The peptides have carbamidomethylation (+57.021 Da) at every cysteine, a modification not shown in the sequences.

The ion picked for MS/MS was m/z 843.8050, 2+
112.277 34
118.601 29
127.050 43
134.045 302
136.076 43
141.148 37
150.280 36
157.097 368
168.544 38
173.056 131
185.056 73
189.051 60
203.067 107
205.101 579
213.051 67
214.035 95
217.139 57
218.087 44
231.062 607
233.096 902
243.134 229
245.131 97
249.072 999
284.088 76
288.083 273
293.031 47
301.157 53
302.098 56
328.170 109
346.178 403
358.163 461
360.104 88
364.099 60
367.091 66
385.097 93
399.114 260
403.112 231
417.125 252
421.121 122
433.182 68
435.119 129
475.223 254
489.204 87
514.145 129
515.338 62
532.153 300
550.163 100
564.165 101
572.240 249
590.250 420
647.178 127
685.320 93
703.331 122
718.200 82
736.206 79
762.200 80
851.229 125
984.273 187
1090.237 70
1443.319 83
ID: TMLEDLGM(+15.99)DDEGDDD, very high
Monoisotopic mass: 1685.5920 Da
Precursor error: +2.0 ppm
Intensity explained: 77%
Bond coverage: 10 of 14
Species: Homo sapiens
Neutral mass: 1685.595 Da
Order not shown by the fragments: T1-M2, G7-D10
Ions assigned:
112.277 34 none
118.601 29 none
127.050 43 none
134.045 302 y(1)
136.076 43 none
141.148 37 none
150.280 36 none
157.097 368 none
168.544 38 none
173.056 131 internal GD
185.056 73 none
189.051 60 none
203.067 107 none
205.101 579 a(2)
213.051 67 none
214.035 95 none
217.139 57 internal ML-CO
218.087 44 none
231.062 607 y(2)-H2O
233.096 902 b(2)
243.134 229 internal LE
245.131 97 internal ML
249.072 999 y(2)
284.088 76 internal DEG-H2O
288.083 273 internal GDD
293.031 47 none
301.157 53 none
302.098 56 internal DEG
328.170 109 b(3)-H2O
346.178 403 b(3)
358.163 461 internal LED
360.104 88 internal DDE
364.099 60 y(3)
367.091 66 none
385.097 93 none
399.114 260 none
403.112 231 y(4)-H2O
417.125 252 internal DDEG
421.121 122 y(4)
433.182 68 none
435.119 129 internal GM(+15.99)DD
475.223 254 b(4)
489.204 87 internal MLED
514.145 129 none
515.338 62 none
532.153 300 y(5)-H2O
550.163 100 y(5)
564.165 101 none
572.240 249 b(5)-H2O
590.250 420 b(5)
647.178 127 y(6)-H2O
685.320 93 b(6)-H2O
703.331 122 b(6)
718.200 82 none
736.206 79 none
762.200 80 y(7)-H2O
851.229 125 none
984.273 187 y(9)
1090.237 70 none
1443.319 83 none

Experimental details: Sample source (organism): Homo sapiens. The fragments were produced by HCD.